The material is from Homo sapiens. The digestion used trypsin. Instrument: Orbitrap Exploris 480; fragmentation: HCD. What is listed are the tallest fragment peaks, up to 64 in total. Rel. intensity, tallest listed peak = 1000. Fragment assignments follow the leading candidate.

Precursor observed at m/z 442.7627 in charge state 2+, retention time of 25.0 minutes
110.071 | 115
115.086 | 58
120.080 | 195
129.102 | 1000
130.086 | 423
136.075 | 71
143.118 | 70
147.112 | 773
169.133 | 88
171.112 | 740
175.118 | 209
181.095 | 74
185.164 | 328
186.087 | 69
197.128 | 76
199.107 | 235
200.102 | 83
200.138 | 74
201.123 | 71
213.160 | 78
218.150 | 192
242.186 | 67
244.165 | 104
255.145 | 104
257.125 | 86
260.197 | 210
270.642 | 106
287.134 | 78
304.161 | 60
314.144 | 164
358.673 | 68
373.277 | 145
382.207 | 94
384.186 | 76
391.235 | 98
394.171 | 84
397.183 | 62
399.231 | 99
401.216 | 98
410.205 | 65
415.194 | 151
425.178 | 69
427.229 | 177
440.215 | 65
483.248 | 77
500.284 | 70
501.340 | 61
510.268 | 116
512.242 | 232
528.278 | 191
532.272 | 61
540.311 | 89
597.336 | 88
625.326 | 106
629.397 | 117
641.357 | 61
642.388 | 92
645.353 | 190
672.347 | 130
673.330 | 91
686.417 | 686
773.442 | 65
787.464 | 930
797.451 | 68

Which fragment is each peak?
* 147.11 = y1 +K
* 260.20 = y2 +L
* 373.28 = y3 +L
* 501.34 = y4 +Q
* 629.40 = y6 +GA
* 686.42 = y7 +G
* 787.46 = y8 +T
* 199.11 = b2 +PT
* 384.19 = b5 +GGA
* 512.24 = b6 +Q
* 625.33 = b7 +L
* 129.10 = y1-H2O
* 130.09 = y1-NH3
* 242.19 = y2-H2O
* 181.10 = b2-H2O
* 171.11 = a2
* 597.34 = a7
* 186.09 = GGA internal
* 200.10 = AQ internal
* 257.13 = GAQ internal
* 287.13 = TGGA internal
* 314.14 = GGAQ internal

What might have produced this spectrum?
1. PTGGAQLLK (near certain)

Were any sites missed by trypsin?
Count: 0.

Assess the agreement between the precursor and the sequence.
Theory gives m/z 442.7636; the error is then -2.1 ppm.

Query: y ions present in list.
y1, y2, y3, y4, y6, y7 and y8.

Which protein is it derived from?
Ribosomal RNA processing protein 1 homolog B (RRP1B, Q14684), residues 514 to 522.